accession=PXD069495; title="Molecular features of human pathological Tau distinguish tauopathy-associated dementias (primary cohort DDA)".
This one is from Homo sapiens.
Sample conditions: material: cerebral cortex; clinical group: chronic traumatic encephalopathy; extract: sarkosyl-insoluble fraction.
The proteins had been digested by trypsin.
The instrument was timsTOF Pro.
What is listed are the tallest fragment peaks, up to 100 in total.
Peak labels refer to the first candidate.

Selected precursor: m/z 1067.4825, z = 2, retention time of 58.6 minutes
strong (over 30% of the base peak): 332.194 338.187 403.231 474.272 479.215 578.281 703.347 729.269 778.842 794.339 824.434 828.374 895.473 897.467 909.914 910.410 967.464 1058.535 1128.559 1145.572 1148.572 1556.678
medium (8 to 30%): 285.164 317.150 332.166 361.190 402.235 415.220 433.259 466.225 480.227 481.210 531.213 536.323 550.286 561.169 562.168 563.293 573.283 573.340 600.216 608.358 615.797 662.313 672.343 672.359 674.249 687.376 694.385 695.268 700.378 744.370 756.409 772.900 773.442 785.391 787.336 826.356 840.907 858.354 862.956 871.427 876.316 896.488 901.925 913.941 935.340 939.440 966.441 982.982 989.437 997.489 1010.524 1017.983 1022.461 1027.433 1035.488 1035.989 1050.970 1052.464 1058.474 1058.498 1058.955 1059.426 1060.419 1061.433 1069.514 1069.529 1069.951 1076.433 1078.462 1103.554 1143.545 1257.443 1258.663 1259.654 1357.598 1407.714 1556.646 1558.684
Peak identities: y3 +QGK at 332.19; y4 +A at 403.23; y5 +A at 474.27; y6 +V at 573.34; y7 +N at 687.38; y8 +H at 824.43; y9 +A at 895.47; y10 +Y at 1058.54; y11 +S at 1145.57; y11²⁺ at 573.28; y12 +I at 1258.66; y13²⁺ +M[Oxidation] at 703.35; y14 +C[Trioxidation] at 1556.68; y14²⁺ at 778.84; y15²⁺ +V at 828.37; y16²⁺ +Y at 909.91; y17²⁺ +I at 966.44; b4 at 479.22; b5 +V at 578.28; b6 +C[Trioxidation] at 729.27; b7 +M[Oxidation] at 876.32; b9 +IS at 1076.43; y11-NH3 at 1128.56; a5 at 550.29; precursor-CH4SO²⁺ at 1035.49; precursor-H2O²⁺ at 1058.47; precursor-NH3²⁺ at 1058.96; int(YVC[Trioxidation]M[Oxidation]) at 561.17; y16²⁺ M+1 at 910.41; precursor-CH4SO²⁺ M+1 at 1035.99
Top candidate: SDIYVC[Trioxidation]M[Oxidation]ISYAHNVAAQGK - 90%
Mods: trioxidation on C6 and oxidation on M7
Monoisotopic mass: 2132.9507 Da
Explained intensity: 52%
Bonds covered: 15 of 18
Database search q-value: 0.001
Source protein: Rab GDP dissociation inhibitor alpha (GDI1, P31150)
Precursor neutral mass: 2132.950 Da
Residues whose order the peaks leave open: S1-D2, Q17-K19